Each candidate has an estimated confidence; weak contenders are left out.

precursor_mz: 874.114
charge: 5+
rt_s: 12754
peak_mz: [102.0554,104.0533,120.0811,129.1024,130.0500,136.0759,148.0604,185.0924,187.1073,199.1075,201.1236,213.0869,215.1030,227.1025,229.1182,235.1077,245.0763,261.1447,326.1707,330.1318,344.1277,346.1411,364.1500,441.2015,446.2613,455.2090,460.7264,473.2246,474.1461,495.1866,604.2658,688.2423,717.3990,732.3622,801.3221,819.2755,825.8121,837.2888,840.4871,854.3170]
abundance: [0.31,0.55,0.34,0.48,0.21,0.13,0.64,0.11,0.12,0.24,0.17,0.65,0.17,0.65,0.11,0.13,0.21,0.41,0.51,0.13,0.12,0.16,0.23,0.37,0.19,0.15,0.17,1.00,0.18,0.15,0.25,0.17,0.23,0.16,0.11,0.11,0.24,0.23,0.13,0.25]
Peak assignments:
ion	m/z
y1	148.0604
y2	261.1447
y4	473.2246
y5	604.2658
y6	732.3622
b2	235.1077
b3	364.1500
b4	495.1866
b7	854.3170
y1-18	130.0500
y4-18	455.2090
b3-18	346.1411
b7-17	837.2888
int PD-28	185.0924
int DV-28	187.1073
int PE-28	199.1075
int DL-28	201.1236
int PD	213.0869
int DV	215.1030
int PE	227.1025
int DL	229.1182
int DE	245.0763
int DLP	326.1707
int DVD	330.1318
int MPD	344.1277
int PEVD	441.2015
imm. E	102.0554
imm. M	104.0533
imm. F	120.0811
Possible sequences:
#1 FSEMMNNMGGDEDVDLPEVDGADDDS[Phospho]QDS[Phospho]DDEKMPDLE (prob. 60%)
Observed mass: 4365.534 Da

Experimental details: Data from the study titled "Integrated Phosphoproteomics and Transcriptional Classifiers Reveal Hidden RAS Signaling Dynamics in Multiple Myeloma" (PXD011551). Biological source: Homo sapiens. The sample: health: multiple myeloma; strain: AMO-1; extract: phosphopeptide enrichment (Fe3+-IMAC). The protease here was trypsin. These are HCD spectra acquired on Q Exactive Plus.